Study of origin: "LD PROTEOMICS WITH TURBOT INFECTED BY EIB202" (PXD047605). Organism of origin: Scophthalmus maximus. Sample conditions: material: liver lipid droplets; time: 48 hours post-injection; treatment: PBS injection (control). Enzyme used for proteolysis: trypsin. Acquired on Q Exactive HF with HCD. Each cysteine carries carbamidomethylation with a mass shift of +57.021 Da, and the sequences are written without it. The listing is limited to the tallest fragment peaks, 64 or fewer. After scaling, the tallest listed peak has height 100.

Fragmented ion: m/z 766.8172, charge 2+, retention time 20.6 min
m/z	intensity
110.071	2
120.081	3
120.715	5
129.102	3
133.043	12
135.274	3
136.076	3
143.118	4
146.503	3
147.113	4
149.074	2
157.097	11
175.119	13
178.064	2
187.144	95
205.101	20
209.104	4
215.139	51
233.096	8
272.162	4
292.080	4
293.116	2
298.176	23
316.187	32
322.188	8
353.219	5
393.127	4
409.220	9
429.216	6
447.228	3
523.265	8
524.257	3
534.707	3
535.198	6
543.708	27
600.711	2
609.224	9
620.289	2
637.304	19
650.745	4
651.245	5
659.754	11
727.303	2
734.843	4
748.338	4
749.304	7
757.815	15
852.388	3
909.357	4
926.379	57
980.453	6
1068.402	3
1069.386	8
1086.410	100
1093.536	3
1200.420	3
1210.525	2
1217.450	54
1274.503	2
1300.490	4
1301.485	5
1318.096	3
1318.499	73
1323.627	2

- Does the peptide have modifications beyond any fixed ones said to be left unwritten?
  No, nothing to report.

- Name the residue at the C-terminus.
  Residue: arginine (R).

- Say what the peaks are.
  y1 +R (175.119), y2 +F (322.188), y3 +S (409.220), y4 +N (523.265), y5 +N (637.304), y7 +CE (926.379), y8 +C (1086.410), y8^2 (543.708), y9 +M (1217.450), y9^2 (609.224), y10 +T (1318.499), y10^2 (659.754), b2 +TL (215.139), b3 +T (316.187), b4 +M (447.228), y6-H2O (748.338), y7-NH3 (909.357), y8-H2O (1068.402), y8-NH3 (1069.386), y8-H2O^2 (534.707), y8-NH3^2 (535.198), y9-NH3 (1200.420), y9-NH3^2 (600.711), y10-H2O (1300.490), y10-H2O^2 (650.745), y10-NH3^2 (651.245), b3-H2O (298.176), b4-H2O (429.216), a2 (187.144), p-H2O^2 (757.815), int. TM-CO (205.101), int. TM (233.096), int. MC (292.080), int. TMC (393.127), imm. F (120.081), imm. C(cam) (133.043), y10-H2O M+1 (1301.485)

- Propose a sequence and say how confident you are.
  TLTMCCENNSFR
Est. probability: 99%
Lower-ranked matches: nothing close